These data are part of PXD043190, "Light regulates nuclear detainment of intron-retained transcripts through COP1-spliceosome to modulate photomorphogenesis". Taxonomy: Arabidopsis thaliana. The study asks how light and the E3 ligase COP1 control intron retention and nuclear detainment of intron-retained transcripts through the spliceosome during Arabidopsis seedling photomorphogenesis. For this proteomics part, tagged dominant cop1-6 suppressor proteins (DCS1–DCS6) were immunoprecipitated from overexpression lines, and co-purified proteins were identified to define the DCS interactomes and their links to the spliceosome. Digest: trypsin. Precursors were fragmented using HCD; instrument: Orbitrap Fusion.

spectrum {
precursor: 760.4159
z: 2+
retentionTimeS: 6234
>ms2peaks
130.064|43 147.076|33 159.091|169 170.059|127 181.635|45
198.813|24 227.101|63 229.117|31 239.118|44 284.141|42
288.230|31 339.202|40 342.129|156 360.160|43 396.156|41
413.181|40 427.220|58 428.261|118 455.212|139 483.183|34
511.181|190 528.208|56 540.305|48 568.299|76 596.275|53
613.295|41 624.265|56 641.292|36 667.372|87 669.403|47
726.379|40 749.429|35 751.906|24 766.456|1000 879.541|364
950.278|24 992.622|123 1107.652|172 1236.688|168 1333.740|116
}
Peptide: WPEDILPLQPVGR [very strong, 99%]
Mods: none
Elemental formula: C71H110N18O19
Monoisotopic mass: 1518.8195 Da
Intensity explained: 77%
Bonds covered: 8 of 12
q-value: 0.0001
Order not shown by the fragments: L8-Q9, P10-R13
Labelled peaks: 428.261 (y4); 669.403 (y6); 766.456 (y7); 879.541 (y8); 992.622 (y9); 1107.652 (y10); 1236.688 (y11); 1333.740 (y12); 667.372 (y12^2); 284.141 (b2); 413.181 (b3); 528.208 (b4); 641.292 (b5); 749.429 (y7-NH3); 613.295 (a5); 751.906 (prec-NH3^2); 227.101 (internal PE); 229.117 (internal DI); 339.202 (internal PLQ); 342.129 (internal PED); 455.212 (internal PEDI); 568.299 (internal PEDIL); 159.091 (Imm-W)